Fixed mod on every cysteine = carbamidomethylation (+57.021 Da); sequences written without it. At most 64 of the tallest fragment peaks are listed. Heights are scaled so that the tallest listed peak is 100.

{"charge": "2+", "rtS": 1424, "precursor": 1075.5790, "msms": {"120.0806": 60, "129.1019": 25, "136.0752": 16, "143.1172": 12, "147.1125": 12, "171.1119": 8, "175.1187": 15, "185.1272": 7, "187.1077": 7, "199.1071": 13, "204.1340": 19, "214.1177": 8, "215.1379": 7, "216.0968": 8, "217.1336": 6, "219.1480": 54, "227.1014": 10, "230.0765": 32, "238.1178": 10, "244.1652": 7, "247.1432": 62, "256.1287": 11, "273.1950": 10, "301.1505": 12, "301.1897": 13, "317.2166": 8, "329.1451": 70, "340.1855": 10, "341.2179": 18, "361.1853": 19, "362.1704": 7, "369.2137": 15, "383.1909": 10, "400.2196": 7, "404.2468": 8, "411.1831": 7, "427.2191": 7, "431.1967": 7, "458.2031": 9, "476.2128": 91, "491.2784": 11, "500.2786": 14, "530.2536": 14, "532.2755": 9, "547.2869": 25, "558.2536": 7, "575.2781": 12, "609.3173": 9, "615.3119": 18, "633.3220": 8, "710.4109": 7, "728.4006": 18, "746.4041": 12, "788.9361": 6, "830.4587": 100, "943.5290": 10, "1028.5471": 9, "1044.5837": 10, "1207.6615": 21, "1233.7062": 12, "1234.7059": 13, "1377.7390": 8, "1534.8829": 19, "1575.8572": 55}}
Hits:
* FVNDVPTGIYTIPEISSIGK [highly likely, 90%]
Modified residues: none; Chemical formula: C99H156N22O31; Precursor mass error: +5.9 ppm; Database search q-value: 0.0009; Observed mass: 2149.143 Da; Order not shown by the fragments: F1-V2, P6-T7, G8-I9, P13-I15
Peak annotations: 120.0806: imm F; 129.1019: y1-H2O; 136.0752: imm Y; 143.1172: int(GI-CO); 147.1125: y1; 171.1119: int(GI); 187.1077: y2-NH3; 199.1071: int(PT); 204.1340: y2; 214.1177: int(VN); 215.1379: int(TI); 219.1480: a2; 227.1014: int(PE); 230.0765: int(ND); 238.1178: int(PTG-H2O); 247.1432: b2; 256.1287: int(PTG); 317.2166: y3; 329.1451: int(VND); 340.1855: int(IPE); 361.1853: b3; 369.2137: int(PTGI); 404.2468: y4; 427.2191: int(PEIS); 458.2031: b4-H2O; 476.2128: b4; 491.2784: y5; 532.2755: int(PTGIY); 547.2869: a5; 558.2536: b5-NH3; 575.2781: b5; 633.3220: int(PTGIYT); 830.4587: y8; 943.5290: y9; 1044.5837: y10; 1207.6615: y11; 1377.7390: y13; 1575.8572: y15

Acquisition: Cleavage enzyme: trypsin. The measurements used Q Exactive HF as the mass spectrometer and HCD for fragmentation.